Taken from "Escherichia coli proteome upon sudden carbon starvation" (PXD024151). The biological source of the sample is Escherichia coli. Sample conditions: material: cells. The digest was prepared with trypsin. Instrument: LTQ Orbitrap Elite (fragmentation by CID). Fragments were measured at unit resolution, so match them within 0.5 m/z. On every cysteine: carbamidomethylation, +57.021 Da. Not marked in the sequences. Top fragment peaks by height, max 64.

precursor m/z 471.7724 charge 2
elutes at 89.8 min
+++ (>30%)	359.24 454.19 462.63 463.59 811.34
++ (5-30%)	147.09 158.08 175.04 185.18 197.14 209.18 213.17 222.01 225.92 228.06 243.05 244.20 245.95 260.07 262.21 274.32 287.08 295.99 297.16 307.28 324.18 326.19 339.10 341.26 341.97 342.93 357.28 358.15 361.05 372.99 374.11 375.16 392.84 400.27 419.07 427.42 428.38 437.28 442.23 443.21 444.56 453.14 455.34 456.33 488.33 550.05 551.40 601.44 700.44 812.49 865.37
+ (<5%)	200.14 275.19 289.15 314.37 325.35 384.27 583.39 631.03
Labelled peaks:
147.09  y1 +K
262.21  y2 +D
375.16  y3 +L
488.33  y4 +L
601.44  y5 +I
700.44  y6 +V
811.34  y7 +Q[Ammonia-loss]
243.05  b2 +MQ[Ammonia-loss]
244.20  y2-18
357.28  y3-18
358.15  y3-17
583.39  y5-18
225.92  b2-17
324.18  b3-18
437.28  b4-18
551.40  b5-17
341.97  b3 or y6-18^2
462.63  precursor-18^2
812.49  y7 13C
Sequence: MQ[Ammonia-loss]VILLDK
Reliability: favoured, 70%
Precursor neutral mass: 941.530 Da